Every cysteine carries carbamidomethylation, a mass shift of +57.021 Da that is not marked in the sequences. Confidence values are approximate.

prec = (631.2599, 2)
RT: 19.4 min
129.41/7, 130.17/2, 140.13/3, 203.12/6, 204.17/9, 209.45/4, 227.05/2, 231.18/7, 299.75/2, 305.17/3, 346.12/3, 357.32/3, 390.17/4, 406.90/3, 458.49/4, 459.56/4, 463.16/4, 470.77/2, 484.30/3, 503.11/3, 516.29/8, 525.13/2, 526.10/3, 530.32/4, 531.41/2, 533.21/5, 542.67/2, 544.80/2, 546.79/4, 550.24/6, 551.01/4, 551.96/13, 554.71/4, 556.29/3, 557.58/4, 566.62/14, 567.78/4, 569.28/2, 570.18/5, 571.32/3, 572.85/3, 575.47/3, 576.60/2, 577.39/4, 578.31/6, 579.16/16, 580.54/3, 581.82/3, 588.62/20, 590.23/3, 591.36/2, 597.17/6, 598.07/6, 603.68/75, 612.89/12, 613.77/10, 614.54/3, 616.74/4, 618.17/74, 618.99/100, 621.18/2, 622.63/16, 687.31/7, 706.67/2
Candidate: TEDTQHCGEGK (0.90)
Mods: only the fixed ones; Intensity explained: 7%; Bonds covered: 6 of 10; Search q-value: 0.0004; Taxon: Mus musculus; Precursor neutral mass: 1260.505 Da
Peaks accounted for:
- y2, 204.17
- y6, 687.31
- b2, 231.18
- a2, 203.12
- y5, 550.24
- y4, 390.17
- b3, 346.12

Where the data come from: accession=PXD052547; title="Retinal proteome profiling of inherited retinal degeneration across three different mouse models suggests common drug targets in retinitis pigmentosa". Sample species: Mus musculus. Sample conditions: material: retina; genotype: RhoP23H/WT heterozygous; health: retinitis pigmentosa model (autosomal dominant). The protease used was trypsin. The spectra come from Orbitrap Fusion Lumos, and fragmentation was by HCD. Fragment m/z values are accurate only to about 0.5.